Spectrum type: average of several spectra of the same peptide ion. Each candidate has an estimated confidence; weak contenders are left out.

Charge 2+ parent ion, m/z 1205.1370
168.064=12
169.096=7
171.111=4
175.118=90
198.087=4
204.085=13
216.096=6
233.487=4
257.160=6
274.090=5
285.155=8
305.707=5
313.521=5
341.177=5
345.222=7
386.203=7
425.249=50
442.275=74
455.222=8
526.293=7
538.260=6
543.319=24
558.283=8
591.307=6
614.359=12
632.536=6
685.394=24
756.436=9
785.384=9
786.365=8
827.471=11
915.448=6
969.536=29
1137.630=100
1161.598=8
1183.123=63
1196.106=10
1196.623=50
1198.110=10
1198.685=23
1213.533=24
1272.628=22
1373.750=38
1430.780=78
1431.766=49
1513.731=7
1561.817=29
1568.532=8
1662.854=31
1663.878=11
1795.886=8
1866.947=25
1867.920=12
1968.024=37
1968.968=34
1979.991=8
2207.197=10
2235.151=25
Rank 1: QRREQIPAGTMLLAVEDPQTR (good, 90%)
Matched intensity: 42% | Bond coverage: 6 of 20 | Protein's organism: Mus musculus | Order not fixed by the main ion series: Q1-R3, E4-A8, M11-L13, A14-T20
Assignments: 175.118 [y1+]; 915.448 [y8+]; 1272.628 [y11+]; 1373.750 [y12+]; 1430.780 [y13+]; 1968.968 [y18+]; 1137.630 [b10+]; 2235.151 [b20+]; 386.203 [y3-H2O+]; 1196.106 [precursor-H2O++]; 1196.623 [precursor-NH3++]; 1431.766 [y13+ isotope]

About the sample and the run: Sample species: Mus musculus. Ion dissociation was performed by HCD.